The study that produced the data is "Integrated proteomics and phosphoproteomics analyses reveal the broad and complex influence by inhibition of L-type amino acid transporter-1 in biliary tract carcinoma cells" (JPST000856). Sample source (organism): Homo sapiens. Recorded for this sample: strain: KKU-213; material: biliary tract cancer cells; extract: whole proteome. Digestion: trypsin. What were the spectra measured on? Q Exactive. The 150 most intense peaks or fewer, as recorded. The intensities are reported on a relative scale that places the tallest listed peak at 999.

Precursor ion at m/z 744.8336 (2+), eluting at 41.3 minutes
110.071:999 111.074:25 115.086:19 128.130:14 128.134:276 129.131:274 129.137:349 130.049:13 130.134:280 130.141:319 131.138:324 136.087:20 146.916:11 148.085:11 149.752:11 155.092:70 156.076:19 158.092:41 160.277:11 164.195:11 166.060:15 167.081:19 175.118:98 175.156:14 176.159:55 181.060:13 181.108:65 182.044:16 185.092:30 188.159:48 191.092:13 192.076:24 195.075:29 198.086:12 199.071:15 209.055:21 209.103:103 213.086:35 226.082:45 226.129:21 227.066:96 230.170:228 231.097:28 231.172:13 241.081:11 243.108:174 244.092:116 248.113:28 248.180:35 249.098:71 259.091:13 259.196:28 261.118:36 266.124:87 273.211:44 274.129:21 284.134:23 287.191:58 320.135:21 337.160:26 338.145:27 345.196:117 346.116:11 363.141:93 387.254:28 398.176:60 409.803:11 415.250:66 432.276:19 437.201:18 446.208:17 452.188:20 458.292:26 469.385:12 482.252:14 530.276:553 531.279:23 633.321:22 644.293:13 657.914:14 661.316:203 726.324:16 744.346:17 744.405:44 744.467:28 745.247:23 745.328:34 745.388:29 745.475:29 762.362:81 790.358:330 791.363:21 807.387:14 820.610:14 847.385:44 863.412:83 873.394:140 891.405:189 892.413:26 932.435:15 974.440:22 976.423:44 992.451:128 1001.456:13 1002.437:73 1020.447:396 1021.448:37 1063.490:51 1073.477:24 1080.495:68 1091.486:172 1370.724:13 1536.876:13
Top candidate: (+229.16)-GQDMETEAHQN
Confidence: firm, 99%
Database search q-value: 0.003
Species: Homo sapiens
Peptide ends: one end was not made by the enzyme
Stretches of unproven order: Q10-N11
Ion assignments:
* 261.118 = y(2)
* 398.176 = y(3)
* 287.191 = b(1)
* 415.250 = b(2)
* 530.276 = b(3)
* 661.316 = b(4)
* 790.358 = b(5)
* 891.405 = b(6)
* 1020.447 = b(7)
* 1091.486 = b(8)
* 243.108 = y(2)-H2O
* 244.092 = y(2)-NH3
* 452.188 = y(4)-NH3
* 644.293 = b(4)-NH3
* 873.394 = b(6)-H2O
* 1002.437 = b(7)-H2O
* 1073.477 = b(8)-H2O
* 259.196 = a(1)
* 387.254 = a(2)
* 633.321 = a(4)
* 762.362 = a(5)
* 863.412 = a(6)
* 992.451 = a(7)
* 1063.490 = a(8)
* 181.108 = int AH-CO
* 209.103 = int AH
* 213.086 = int ET-H2O
* 231.097 = int ET
* 266.124 = int HQ
* 320.135 = int EAH-H2O
* 337.160 = int AHQ
* 338.145 = int EAH
* 110.071 = immonium H
* 230.170 = whole tag
* 128.130 = reporter ion
* 128.134 = reporter ion
* 129.131 = reporter ion
* 129.137 = reporter ion
* 130.134 = reporter ion
* 130.141 = reporter ion
* 131.138 = reporter ion
* 111.074 = immonium H M+1
* 231.172 = whole tag M+1
* 531.279 = b(3) M+1
* 791.363 = b(5) M+1
* 892.413 = b(6) M+1
* 1021.448 = b(7) M+1